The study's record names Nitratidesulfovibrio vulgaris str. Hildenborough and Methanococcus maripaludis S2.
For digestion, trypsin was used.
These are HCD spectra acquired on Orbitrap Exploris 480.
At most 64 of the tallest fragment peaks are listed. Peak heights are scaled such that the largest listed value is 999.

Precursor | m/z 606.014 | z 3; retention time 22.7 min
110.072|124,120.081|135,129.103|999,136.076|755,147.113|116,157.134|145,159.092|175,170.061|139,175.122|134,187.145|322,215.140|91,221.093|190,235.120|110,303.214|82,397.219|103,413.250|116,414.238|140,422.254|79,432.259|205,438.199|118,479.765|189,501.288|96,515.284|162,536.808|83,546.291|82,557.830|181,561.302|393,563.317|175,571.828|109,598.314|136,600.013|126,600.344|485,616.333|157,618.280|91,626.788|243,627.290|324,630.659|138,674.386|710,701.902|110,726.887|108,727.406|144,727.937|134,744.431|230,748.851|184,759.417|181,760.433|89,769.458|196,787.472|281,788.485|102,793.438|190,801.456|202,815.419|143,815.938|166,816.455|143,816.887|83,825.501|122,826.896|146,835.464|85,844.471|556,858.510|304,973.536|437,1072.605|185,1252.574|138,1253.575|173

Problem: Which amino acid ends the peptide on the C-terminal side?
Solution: K (lysine).

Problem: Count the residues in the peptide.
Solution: The peptide has 16 residues.

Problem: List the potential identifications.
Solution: KGIDTTKVDALLEERK (prob. 99%)

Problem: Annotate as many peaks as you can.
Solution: 129.103 y1-H2O, 147.113 y1, 303.214 y2, 413.250 b8-H2O²⁺, 414.238 b4, 422.254 b8²⁺, 432.259 y3, 479.765 b9²⁺, 515.284 b5, 536.808 y9²⁺, 561.302 y4, 563.317 b11-NH3²⁺, 571.828 b11²⁺, 600.013 precursor-H2O³⁺, 600.344 precursor-NH3³⁺, 616.333 b6, 674.386 y5, 701.902 y12²⁺, 727.406 b7-NH3, 744.431 b7, 759.417 y13²⁺, 769.458 y6-H2O, 787.472 y6, 835.464 b15²⁺, 844.471 y15²⁺, 858.510 y7, 973.536 y8, 1072.605 y9

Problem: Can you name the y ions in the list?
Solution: y1, y2, y3, y4, y5, y6, y7, y8, y9, y12, y13 and y15.

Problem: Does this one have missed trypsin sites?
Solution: The chain stayed uncut after K1, K7 and R15, which makes 3.

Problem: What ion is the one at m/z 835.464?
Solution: For m/z 835.464, the assignment is b15²⁺: the first 15 residues (KGIDTTKVDALLEER), charge 2+.